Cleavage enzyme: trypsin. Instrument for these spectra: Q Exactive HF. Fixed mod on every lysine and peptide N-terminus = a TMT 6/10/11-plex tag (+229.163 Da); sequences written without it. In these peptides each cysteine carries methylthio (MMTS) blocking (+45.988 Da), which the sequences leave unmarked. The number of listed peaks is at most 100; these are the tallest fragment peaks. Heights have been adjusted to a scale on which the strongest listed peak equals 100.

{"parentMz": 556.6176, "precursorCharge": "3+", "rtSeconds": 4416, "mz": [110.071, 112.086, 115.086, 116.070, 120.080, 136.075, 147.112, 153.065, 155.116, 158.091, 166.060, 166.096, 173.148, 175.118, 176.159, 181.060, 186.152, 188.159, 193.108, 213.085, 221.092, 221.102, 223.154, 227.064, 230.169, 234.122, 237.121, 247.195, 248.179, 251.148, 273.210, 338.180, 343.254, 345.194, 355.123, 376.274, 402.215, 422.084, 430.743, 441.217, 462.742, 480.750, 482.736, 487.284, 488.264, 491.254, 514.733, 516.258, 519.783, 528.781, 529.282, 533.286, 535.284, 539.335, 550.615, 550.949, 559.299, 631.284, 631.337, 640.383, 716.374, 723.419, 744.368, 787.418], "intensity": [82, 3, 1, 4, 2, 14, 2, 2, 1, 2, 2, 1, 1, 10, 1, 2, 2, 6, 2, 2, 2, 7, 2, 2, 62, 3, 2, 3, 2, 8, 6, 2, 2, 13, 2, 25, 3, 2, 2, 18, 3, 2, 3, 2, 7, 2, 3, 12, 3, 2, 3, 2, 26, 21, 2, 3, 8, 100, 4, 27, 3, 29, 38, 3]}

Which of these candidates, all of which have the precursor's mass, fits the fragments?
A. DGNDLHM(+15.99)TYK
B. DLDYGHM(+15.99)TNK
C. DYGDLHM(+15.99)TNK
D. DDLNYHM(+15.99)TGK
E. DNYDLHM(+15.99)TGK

Answer A: DGNDLHM(+15.99)TYK.

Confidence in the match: confident, 99%
Marked peaks: 110.071 (imm H); 136.075 (imm Y); 223.154 (internal-LH-CO); 230.169 (whole tag); 251.148 (internal-LH); 345.194 (b1); 376.274 (y1); 402.215 (b2); 430.743 (y5-CH4SO(2+)); 441.217 (b6(2+)); 462.742 (y5(2+)); 488.264 (a3); 514.733 (b7(2+)); 516.258 (b3); 535.284 (p-CH4SO(3+)); 539.335 (y2); 550.615 (p-H2O(3+)); 550.949 (p-H2O(3+) iso1); 631.284 (b4); 640.383 (y3); 716.374 (a5); 723.419 (y4-CH4SO); 744.368 (b5); 787.418 (y4)